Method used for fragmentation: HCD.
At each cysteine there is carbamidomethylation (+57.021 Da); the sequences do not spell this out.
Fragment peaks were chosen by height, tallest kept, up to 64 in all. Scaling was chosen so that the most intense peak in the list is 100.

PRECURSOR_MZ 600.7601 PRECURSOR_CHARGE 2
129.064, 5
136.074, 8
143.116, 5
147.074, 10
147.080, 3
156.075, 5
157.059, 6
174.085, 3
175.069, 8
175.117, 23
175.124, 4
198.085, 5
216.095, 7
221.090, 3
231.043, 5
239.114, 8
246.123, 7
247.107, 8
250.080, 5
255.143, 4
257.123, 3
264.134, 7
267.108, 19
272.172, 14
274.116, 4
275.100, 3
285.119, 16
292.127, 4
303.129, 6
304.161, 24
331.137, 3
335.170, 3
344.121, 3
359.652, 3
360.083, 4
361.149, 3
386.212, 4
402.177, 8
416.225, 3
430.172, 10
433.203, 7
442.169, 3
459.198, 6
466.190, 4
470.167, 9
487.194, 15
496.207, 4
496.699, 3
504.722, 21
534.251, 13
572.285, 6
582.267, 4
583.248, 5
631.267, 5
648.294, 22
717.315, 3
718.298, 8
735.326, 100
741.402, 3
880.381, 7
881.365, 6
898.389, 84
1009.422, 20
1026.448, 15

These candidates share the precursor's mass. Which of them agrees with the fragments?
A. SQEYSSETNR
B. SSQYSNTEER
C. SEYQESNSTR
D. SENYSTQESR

Result: B, SSQYSNTEER. b and y ions that find a matching peak: 2 for A, 11 for B, 1 for C and 1 for D.

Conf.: 99%
Peak assignments:
| m/z | ion |
|---|---|
| 175.117 | y1 |
| 304.161 | y2 |
| 433.203 | y3 |
| 534.251 | y4 |
| 648.294 | y5 |
| 735.326 | y6 |
| 898.389 | y7 |
| 1026.448 | y8 |
| 175.069 | b2 |
| 303.129 | b3 |
| 466.190 | b4 |
| 631.267 | y5-NH3 |
| 717.315 | y6-H2O |
| 718.298 | y6-NH3 |
| 359.652 | y6-NH3++ |
| 880.381 | y7-H2O |
| 881.365 | y7-NH3 |
| 1009.422 | y8-NH3 |
| 504.722 | y8-H2O++ |
| 157.059 | b2-H2O |
| 285.119 | b3-H2O |
| 147.074 | a2 |
| 264.134 | int QY-CO |
| 292.127 | int QY |
| 136.074 | Y immonium |